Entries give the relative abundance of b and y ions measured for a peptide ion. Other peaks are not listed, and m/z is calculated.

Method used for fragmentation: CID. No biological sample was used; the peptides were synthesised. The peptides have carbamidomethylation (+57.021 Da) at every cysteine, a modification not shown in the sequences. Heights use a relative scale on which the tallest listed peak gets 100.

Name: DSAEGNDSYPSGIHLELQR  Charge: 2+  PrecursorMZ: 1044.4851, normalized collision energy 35
403.146  1 = b4
416.262  7 = y3
545.304  9 = y4
574.210  2 = b6
575.322  3 = y10²⁺
656.854  1 = y11²⁺
658.388  11 = y5
689.237  3 = b7
700.370  4 = y12²⁺
757.884  3 = y13²⁺
776.269  2 = b8
795.447  34 = y6
814.905  3 = y14²⁺
843.416  9 = y15²⁺
908.531  10 = y7
939.333  7 = b9
943.456  6 = y17²⁺
957.429  2 = b18²⁺
965.553  9 = y8
986.972  38 = y18²⁺
1052.585  4 = y9
1149.637  100 = y10
1293.523  3 = b13
1312.701  11 = y11
1399.733  21 = y12
1430.582  6 = b14
1514.760  4 = y13
1543.666  5 = b15
1672.708  4 = b16
1685.824  2 = y15
1785.793  2 = b17
1913.851  3 = b18

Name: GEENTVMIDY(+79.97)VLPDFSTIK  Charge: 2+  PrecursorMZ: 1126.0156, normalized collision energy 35
448.277  3 = y4
531.205  1 = b5
595.345  8 = y5
630.273  3 = b6
710.372  1 = y6
761.313  3 = b7
807.425  100 = y7
874.398  6 = b8
920.509  23 = y8
968.462  1 = y16²⁺
989.424  2 = b9
1019.577  6 = y9
1032.984  2 = y17²⁺
1097.505  1 = y18²⁺
1232.454  3 = b10
1262.607  7 = y10
1331.522  11 = b11
1377.634  20 = y11
1444.607  38 = b12
1490.718  14 = y12
1621.758  27 = y13
1720.827  3 = y14
1803.755  2 = b15

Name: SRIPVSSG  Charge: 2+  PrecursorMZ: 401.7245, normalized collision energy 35
163.071  27 = y2
244.140  5 = b2
250.103  27 = y3
357.224  18 = b3
364.208  100 = b7²⁺
446.225  14 = y5
553.346  64 = b5
559.309  9 = y6
640.378  55 = b6

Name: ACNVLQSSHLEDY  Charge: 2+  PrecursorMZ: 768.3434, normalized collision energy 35
232.075  2 = b2
297.108  15 = y2
346.118  4 = b3
426.151  2 = y3
445.186  12 = b4
499.230  1 = b9²⁺
539.235  6 = y4
546.254  1 = y9²⁺
555.772  4 = b10²⁺
558.270  14 = b5
620.293  19 = b11²⁺
652.810  3 = y11²⁺
676.294  7 = y5
677.806  100 = b12²⁺
686.329  19 = b6
732.825  8 = y12²⁺
850.358  28 = y7
860.393  3 = b8
978.416  17 = y8
997.452  9 = b9
1091.500  29 = y9
1110.536  12 = b10
1190.569  6 = y10
1239.579  50 = b11
1304.612  12 = y11
1354.606  3 = b12

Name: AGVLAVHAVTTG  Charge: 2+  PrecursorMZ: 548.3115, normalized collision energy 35
177.087  6 = y2
228.134  3 = b3
278.135  31 = y3
341.218  4 = b4
360.214  2 = b8²⁺
377.203  2 = y4
409.748  4 = b9²⁺
412.255  6 = b5
434.748  9 = y9²⁺
448.240  4 = y5
460.272  13 = b10²⁺
484.282  6 = y10²⁺
510.795  30 = b11²⁺
511.324  33 = b6
512.793  7 = y11²⁺
585.299  6 = y6
648.383  3 = b7
684.367  8 = y7
719.420  4 = b8
755.405  31 = y8
818.488  100 = b9
868.489  33 = y9
919.536  27 = b10

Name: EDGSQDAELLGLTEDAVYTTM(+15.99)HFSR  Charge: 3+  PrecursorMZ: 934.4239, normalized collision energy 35
409.219  2 = y3
517.189  2 = b5
546.278  4 = y4
579.274  6 = y9²⁺
632.216  4 = b6
672.306  4 = y11²⁺
693.314  4 = y5
703.253  2 = b7
736.827  8 = y12²⁺
794.361  6 = y6
832.296  6 = b8
843.893  25 = y14²⁺
895.409  10 = y7
945.380  2 = b9
985.488  100 = y17²⁺
1050.009  79 = y18²⁺
1058.472  27 = y8
1085.528  63 = y19²⁺
1115.485  2 = b11
1143.041  94 = y20²⁺
1157.541  6 = y9
1207.071  27 = y21²⁺
1228.578  8 = y10
1250.587  6 = y22²⁺
1279.097  21 = y23²⁺
1336.611  4 = y24²⁺
1343.605  4 = y11

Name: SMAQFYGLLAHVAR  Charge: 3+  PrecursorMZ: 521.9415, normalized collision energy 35
219.080  7 = b2
290.117  2 = b3
418.175  4 = b4
500.290  7 = y9²⁺
565.244  1 = b5
573.825  17 = y10²⁺
637.854  17 = y11²⁺
673.372  100 = y12²⁺

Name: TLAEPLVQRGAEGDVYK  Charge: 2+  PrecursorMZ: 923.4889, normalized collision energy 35
286.176  3 = b3
310.176  10 = y2
409.245  13 = y3
415.219  3 = b4
512.271  7 = b5
524.271  3 = y4
561.781  2 = y10²⁺
581.293  16 = y5
611.315  2 = y11²⁺
625.356  2 = b6
633.346  1 = b12²⁺
661.857  3 = b13²⁺
710.336  6 = y6
716.383  100 = y13²⁺
719.370  8 = b14²⁺
724.424  4 = b7
768.904  6 = b15²⁺
781.373  18 = y7
816.423  33 = y15²⁺
838.394  12 = y8
850.436  5 = b16²⁺
852.483  5 = b8
872.965  3 = y16²⁺
994.495  5 = y9
1008.584  7 = b9
1065.605  2 = b10
1122.554  17 = y10
1136.642  9 = b11
1221.622  6 = y11
1265.685  22 = b12
1322.706  5 = b13
1334.706  2 = y12
1431.759  29 = y13
1437.733  33 = b14
1536.802  25 = b15
1560.802  2 = y14
1631.839  3 = y15
1699.865  9 = b16

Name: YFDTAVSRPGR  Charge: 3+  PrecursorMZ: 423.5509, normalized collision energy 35
311.139  15 = b2
329.193  2 = y3
336.201  3 = y6²⁺
371.720  4 = y7²⁺
470.730  4 = b8²⁺
479.757  100 = y9²⁺
553.291  34 = y10²⁺

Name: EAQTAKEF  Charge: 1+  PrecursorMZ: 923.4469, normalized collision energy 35
329.146  3 = b3
423.224  22 = y3
430.193  8 = b4
494.261  8 = y4
501.230  29 = b5
595.309  13 = y5
629.325  12 = b6
723.367  10 = y6
758.368  100 = b7
794.404  15 = y7

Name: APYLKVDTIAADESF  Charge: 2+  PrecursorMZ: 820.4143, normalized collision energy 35
253.118  5 = y2
332.160  11 = b3
382.161  3 = y3
445.245  6 = b4
497.188  6 = y4
536.805  3 = b10²⁺
568.225  10 = y5
572.324  3 = b11²⁺
573.340  9 = b5
629.838  18 = b12²⁺
639.262  33 = y6
654.838  4 = y12²⁺
672.408  17 = b6
694.359  26 = b13²⁺
736.369  2 = y13²⁺
737.875  38 = b14²⁺
752.346  9 = y7
784.896  7 = y14²⁺
787.435  15 = b7
853.394  6 = y8
888.483  11 = b8
968.421  3 = y9
1001.567  100 = b9
1067.489  5 = y10
1072.604  40 = b10
1143.641  46 = b11
1195.584  9 = y11
1258.668  17 = b12
1308.668  5 = y12
1387.710  12 = b13
1471.731  3 = y13

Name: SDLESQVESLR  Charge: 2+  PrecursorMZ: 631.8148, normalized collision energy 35
203.066  2 = b2
288.203  11 = y2
316.150  14 = b3
375.235  56 = y3
445.193  34 = b4
474.243  1 = y8²⁺
504.278  63 = y4
530.785  47 = y9²⁺
532.225  11 = b5
588.299  2 = y10²⁺
603.346  45 = y5
660.284  18 = b6
731.405  26 = y6
759.352  43 = b7
818.437  100 = y7
888.395  42 = b8
947.479  39 = y8
975.427  7 = b9
1060.563  7 = y9
1088.511  13 = b10